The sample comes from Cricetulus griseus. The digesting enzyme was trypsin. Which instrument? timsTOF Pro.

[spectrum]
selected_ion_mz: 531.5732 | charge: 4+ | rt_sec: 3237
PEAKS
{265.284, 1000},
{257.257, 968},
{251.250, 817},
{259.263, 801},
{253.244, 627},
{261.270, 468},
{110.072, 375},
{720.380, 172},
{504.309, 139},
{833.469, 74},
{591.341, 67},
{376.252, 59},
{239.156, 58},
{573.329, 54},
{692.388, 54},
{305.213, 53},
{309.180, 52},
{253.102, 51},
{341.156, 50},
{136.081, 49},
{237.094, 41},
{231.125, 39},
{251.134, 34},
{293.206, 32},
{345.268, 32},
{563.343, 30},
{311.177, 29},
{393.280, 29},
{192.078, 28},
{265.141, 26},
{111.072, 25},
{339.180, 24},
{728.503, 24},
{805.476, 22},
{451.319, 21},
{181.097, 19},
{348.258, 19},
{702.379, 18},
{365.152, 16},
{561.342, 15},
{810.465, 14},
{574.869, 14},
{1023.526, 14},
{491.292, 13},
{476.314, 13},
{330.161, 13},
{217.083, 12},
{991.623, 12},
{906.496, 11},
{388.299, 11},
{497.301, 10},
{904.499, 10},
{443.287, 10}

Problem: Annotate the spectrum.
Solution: 451.319 = y1 | 574.869 = y4^2+ | 376.252 = b1 | 504.309 = b2 | 591.341 = b3 | 720.380 = b4 | 833.469 = b5 | 904.499 = b6 | 573.329 = b3-H2O | 702.379 = b4-H2O | 348.258 = a1 | 476.314 = a2 | 563.343 = a3 | 692.388 = a4 | 805.476 = a5 | 110.072 = immonium H | 305.213 = whole tag

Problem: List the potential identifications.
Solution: (tmtpro)-AQSELAAHQK(tmtpro)K(tmtpro) (firm)

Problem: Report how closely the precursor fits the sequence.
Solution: Calculated m/z: 531.5743; error: -2.0 ppm.

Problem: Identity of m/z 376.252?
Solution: The peak at m/z 376.252 belongs to b1, i.e. the first residue (A), charge 1+.